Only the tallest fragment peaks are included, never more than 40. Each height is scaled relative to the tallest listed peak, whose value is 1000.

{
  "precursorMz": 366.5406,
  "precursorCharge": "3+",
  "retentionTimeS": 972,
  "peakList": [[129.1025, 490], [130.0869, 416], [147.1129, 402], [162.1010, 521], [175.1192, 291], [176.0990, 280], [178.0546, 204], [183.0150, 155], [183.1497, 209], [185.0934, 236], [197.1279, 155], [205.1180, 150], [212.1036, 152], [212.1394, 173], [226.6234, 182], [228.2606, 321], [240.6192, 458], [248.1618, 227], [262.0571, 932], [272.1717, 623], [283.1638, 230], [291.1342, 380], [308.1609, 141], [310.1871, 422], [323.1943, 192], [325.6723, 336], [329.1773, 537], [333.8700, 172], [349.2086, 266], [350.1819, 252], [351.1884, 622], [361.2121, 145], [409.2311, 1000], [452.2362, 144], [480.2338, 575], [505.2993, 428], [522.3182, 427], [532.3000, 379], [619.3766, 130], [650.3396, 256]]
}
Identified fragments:
ion	m/z
y1-H2O	129.1025
y1-NH3	130.0869
y1	147.1129
b3(2+)	176.0990
b4(2+)	240.6192
y2	248.1618
a3	323.1943
b6(2+)	325.6723
y3	349.2086
b3	351.1884
a4	452.2362
b4	480.2338
y5	505.2993
b6	650.3396
Sequence: RGHEIGVTTK, probability 99%
Molecular formula: C46H80N16O15 | Cleavages seen: 7 of 9 | Precursor neutral mass: 1096.600 Da

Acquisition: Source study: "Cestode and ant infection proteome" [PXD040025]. Taxonomy: Temnothorax nylanderi. Protein digestion was performed with trypsin. Fragmentation: HCD; instrument: Q Exactive HF.